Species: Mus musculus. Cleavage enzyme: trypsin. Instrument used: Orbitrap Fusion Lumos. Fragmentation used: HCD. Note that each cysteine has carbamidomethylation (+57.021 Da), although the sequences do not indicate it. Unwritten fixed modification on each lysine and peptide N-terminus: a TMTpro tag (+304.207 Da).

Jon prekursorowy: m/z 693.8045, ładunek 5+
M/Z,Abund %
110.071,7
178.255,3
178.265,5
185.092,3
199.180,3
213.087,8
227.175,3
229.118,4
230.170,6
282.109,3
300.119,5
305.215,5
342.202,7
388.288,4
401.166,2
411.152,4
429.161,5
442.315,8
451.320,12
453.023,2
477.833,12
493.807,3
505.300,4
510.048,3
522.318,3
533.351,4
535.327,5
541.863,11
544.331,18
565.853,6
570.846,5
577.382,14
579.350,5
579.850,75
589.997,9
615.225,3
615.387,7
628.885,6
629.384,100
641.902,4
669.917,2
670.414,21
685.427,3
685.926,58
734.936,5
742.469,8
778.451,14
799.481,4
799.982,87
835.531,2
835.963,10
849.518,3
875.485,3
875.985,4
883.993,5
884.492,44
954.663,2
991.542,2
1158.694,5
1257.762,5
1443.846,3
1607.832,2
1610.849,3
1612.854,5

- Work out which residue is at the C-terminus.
  K, lysine.

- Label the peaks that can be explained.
  y1 +K 451.320, y2++ +K 442.315, y3 +A 954.663, y3++ 477.833, y4++ +Q 541.863, y5++ +A 577.382, y6++ +E 641.902, y7++ +G 670.414, y8++ +E 734.936, y9++ +S 778.451, y10++ +D 835.963, y11++ +P 884.492, y11+++ 589.997, y13++ +DV 991.542, b7++ 493.807, b8++ +T 544.331, b9 +A 1158.694, b9++ 579.850, b10 +V 1257.762, b10++ 629.384, b11++ +L 685.926, b12++ +L 742.469, b13++ +D 799.982, b14++ +V 849.518, y4-NH3++ 533.351, y11-H2O++ 875.485, y11-NH3++ 875.985, b8-H2O++ 535.327, b9-H2O++ 570.846, int PD-CO 185.092, int LL-CO 199.180, int PD 213.087, int LL 227.175, int LD 229.118, int PDS-H2O 282.109, int PDS 300.119, int LLD 342.202, int PDSE 429.161, int PDSEGE 615.225, tag ion 305.215

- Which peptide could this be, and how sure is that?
  RLVGQGATAVLLDVPDSEGEAQAKK [very strong, 99%]

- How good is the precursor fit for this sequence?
  The m/z should be 693.8037 in theory, so the error is +1.2 ppm.